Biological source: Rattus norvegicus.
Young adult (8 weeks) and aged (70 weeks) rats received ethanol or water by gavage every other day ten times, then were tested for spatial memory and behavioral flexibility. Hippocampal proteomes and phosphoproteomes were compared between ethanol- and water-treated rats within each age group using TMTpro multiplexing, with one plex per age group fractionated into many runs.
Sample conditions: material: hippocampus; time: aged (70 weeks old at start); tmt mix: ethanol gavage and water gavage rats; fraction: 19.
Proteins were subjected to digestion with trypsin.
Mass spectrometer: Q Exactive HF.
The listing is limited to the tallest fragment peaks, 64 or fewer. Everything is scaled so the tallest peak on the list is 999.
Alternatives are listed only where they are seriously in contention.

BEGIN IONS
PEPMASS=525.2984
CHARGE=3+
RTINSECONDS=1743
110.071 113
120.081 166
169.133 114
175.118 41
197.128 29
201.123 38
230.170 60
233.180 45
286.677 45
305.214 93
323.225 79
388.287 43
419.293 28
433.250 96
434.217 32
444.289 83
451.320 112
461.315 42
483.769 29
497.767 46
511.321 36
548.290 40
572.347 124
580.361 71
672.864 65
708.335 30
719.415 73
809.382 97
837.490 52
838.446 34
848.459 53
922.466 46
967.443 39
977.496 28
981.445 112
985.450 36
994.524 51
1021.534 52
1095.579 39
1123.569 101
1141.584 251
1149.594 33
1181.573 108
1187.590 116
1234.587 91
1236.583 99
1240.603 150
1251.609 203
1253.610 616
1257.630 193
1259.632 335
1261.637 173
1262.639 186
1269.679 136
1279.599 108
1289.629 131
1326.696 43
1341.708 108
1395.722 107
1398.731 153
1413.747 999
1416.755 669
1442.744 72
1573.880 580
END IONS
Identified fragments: [(451.32, "y1 +K(+304.21)"), (580.36, "y2 +E"), (838.45, "y4 +EE"), (461.32, "b1 +(+304.21)-R"), (433.25, "b4²⁺ +QFE"), (994.52, "b5 +E"), (497.77, "b5²⁺"), (1123.57, "b6 +E"), (548.29, "y6-H2O²⁺"), (572.35, "b2-NH3"), (286.68, "b2-NH3²⁺"), (719.42, "b3-NH3"), (848.46, "b4-NH3"), (977.50, "b5-NH3"), (1095.58, "a6"), (1573.88, "precursor"), (120.08, "imm(F)"), (305.21, "whole tag")]
Assignment: (+304.21)-RQFEEEK(+304.21) - 90%
Modifications: a TMTpro tag on the N-terminus and a TMTpro tag on K7 | Calculated monoisotopic mass: 1572.8757 Da | Share of listed intensity explained: 22% | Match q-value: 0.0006 | Precursor neutral mass: 1572.873 Da | Residues the ladder does not order: Q2-F3